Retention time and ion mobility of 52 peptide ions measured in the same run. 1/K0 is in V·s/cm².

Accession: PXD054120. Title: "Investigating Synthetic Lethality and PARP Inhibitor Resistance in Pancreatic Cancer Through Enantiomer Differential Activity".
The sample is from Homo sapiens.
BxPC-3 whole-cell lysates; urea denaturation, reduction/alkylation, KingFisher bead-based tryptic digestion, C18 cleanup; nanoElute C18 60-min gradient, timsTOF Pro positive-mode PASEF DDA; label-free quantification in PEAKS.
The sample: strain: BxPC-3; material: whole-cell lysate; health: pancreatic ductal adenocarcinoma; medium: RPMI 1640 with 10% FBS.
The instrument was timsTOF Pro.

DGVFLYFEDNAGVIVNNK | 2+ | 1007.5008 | 58.7 min | 1.220
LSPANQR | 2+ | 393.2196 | 7.9 min | 0.728
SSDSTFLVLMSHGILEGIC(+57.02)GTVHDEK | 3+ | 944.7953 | 53.9 min | 1.175
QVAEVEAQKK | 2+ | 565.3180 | 8.0 min | 0.885
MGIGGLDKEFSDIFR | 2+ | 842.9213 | 48.2 min | 1.151
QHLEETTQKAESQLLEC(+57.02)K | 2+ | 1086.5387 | 26.2 min | 1.248
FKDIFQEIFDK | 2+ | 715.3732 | 47.8 min | 0.979
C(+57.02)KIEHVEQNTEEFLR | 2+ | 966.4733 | 25.8 min | 1.176
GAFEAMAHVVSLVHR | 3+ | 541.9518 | 40.1 min | 0.827
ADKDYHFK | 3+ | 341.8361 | 11.6 min | 0.678
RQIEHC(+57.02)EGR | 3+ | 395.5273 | 6.5 min | 0.749
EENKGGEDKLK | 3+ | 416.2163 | 7.0 min | 0.731
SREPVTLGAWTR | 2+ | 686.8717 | 27.8 min | 0.965
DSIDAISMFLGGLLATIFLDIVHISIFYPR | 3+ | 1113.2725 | 59.0 min | 1.112
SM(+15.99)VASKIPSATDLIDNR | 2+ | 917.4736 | 33.2 min | 1.185
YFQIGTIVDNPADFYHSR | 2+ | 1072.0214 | 44.3 min | 1.245
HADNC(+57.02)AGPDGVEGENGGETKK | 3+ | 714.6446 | 12.4 min | 0.914
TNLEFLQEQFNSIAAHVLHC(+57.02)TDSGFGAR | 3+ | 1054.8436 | 57.3 min | 1.101
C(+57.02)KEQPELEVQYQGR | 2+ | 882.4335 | 22.4 min | 1.086
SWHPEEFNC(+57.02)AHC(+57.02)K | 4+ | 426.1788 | 19.4 min | 0.744
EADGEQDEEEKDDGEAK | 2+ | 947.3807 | 12.0 min | 1.101
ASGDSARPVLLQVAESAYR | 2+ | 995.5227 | 39.0 min | 1.177
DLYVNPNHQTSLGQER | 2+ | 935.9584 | 25.1 min | 1.120
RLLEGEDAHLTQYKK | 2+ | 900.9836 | 19.6 min | 1.122
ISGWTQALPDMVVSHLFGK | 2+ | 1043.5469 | 55.7 min | 1.228
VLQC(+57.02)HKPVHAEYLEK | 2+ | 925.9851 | 15.9 min | 1.149
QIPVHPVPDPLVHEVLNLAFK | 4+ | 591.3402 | 51.3 min | 0.935
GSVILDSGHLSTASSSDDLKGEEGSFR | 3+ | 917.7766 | 31.7 min | 1.096
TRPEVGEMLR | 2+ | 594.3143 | 21.8 min | 0.912
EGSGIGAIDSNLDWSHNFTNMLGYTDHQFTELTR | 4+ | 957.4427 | 54.5 min | 1.059
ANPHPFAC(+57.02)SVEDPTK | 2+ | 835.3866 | 22.5 min | 1.061
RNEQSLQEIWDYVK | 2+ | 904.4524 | 41.4 min | 1.103
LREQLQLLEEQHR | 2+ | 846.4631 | 25.4 min | 1.088
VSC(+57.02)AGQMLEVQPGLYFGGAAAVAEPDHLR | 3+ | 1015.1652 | 46.5 min | 1.267
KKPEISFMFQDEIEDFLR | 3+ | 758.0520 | 52.3 min | 0.900
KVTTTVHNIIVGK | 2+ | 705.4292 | 20.0 min | 1.000
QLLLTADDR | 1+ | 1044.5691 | 27.8 min | 1.202
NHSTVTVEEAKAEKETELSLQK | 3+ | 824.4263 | 23.7 min | 1.000
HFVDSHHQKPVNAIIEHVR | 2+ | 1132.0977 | 20.5 min | 1.230
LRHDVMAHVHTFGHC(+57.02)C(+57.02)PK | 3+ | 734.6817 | 17.1 min | 0.972
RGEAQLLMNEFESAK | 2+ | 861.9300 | 36.7 min | 1.100
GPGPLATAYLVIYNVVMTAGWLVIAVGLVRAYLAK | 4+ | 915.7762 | 58.9 min | 1.131
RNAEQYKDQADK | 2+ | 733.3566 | 7.4 min | 1.002
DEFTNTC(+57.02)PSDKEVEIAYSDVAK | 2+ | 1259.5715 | 36.6 min | 1.273
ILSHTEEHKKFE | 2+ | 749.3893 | 12.1 min | 1.011
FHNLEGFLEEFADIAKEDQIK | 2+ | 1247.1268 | 55.3 min | 1.341
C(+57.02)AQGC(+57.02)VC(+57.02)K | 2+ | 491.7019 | 10.2 min | 0.806
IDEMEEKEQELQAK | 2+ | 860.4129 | 22.5 min | 1.122
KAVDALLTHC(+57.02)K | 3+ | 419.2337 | 17.4 min | 0.766
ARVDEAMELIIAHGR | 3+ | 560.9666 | 35.6 min | 0.857
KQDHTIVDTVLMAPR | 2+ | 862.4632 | 32.3 min | 1.109
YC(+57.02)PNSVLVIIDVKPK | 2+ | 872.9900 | 40.5 min | 1.187